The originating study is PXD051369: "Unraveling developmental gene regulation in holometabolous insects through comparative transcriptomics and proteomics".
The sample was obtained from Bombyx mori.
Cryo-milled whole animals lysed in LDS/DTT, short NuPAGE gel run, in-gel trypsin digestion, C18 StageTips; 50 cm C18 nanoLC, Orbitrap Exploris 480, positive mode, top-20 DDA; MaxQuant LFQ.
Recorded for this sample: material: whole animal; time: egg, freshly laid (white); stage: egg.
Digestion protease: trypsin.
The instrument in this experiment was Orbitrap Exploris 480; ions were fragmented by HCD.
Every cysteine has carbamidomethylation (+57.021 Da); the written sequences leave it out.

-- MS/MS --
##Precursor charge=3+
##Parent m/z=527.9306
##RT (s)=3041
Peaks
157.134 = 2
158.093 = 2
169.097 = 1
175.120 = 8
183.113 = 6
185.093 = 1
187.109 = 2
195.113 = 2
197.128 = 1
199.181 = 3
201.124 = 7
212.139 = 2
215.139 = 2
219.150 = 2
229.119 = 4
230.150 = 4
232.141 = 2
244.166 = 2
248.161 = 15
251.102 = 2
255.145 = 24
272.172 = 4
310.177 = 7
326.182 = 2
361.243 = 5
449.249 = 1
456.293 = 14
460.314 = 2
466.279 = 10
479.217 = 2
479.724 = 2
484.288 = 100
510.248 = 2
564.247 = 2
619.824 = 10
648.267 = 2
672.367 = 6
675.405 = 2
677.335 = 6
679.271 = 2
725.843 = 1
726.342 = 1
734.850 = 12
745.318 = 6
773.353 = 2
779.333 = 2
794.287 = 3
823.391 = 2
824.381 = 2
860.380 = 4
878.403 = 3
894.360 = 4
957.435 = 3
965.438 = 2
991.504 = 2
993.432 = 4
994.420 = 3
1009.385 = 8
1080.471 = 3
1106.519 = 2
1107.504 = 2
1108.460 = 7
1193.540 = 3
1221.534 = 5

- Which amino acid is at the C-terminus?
  Lysine, i.e. K.

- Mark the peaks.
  {"y2": 248.161, "y3": 361.243, "y4": 460.314, "y6": 675.405, "y10^2": 619.824, "y11^2": 677.335, "y12^2": 734.850, "b2": 229.119, "b8": 994.420, "b10": 1221.534, "y2-H2O": 230.150, "y12-H2O^2": 725.843, "y12-NH3^2": 726.342, "a2": 201.124, "a10": 1193.540}

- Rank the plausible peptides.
  LDDYREDSQVLTK - 99%

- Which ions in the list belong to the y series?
  y2, y3, y4, y6, y10, y11 and y12.

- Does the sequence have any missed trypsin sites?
  The sequence shows 1: after R5.

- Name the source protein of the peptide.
  Signal recognition particle subunit SRP68 (SRP68, Q0N2R7), residues 523 to 535.

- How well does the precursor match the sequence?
  Theoretical m/z = 527.9300, thus error = +1.1 ppm.